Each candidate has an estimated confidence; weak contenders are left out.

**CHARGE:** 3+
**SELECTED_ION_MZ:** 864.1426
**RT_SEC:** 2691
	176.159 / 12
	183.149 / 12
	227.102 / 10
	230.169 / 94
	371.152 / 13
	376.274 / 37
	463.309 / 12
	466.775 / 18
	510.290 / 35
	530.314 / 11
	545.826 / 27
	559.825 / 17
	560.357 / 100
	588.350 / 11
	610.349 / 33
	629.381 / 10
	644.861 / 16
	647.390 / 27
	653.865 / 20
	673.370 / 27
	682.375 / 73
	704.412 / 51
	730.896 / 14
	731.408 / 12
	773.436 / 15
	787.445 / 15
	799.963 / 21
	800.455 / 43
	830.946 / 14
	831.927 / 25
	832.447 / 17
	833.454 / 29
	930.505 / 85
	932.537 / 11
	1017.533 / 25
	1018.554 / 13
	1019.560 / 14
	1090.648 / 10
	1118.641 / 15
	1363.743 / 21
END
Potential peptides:
  (tmt)-DK(tmt)TESVTSGPLSPEGSPSK(tmt) [0.99]
Elemental formula: C103[13C]12H191N24[15N]3O39; Calculated mass: 2589.4106 Da; Error: -1.8 ppm; Share of listed intensity explained: 78%; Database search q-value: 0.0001; Species: Mus musculus; Precursor neutral mass: 2589.406 Da
Ions assigned:
y3: 560.357
cleaved tag: 230.169
y7: 930.505
b9^2: 682.375
y5: 704.412
y1: 376.274
b5^2: 510.290
b7^2: 610.349
y6: 833.454
y4: 647.390
b9-H2O^2: 673.370
y8: 1017.533
b9: 1363.743
b8^2: 653.865
b4^2: 466.775
b6^2: 559.825
b8-H2O^2: 644.861
b6: 1118.641
b11^2: 787.445
b10^2: 730.896
int. SPEG: 371.152
y2: 463.309
b4: 932.537
int. K(tmt)TE: 588.350
int. PE: 227.102
a6: 1090.648
y4-H2O: 629.381

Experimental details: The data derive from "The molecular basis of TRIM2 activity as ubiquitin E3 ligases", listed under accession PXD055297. Species in the dataset: Homo sapiens and Mus musculus. The sample: method: TMT isobaric labelling, high pH reversed-phase fractionation, nanoLC-MS/MS DDA; fraction: fraction 11. Protease for the digest: trypsin. Acquired with HCD fragmentation.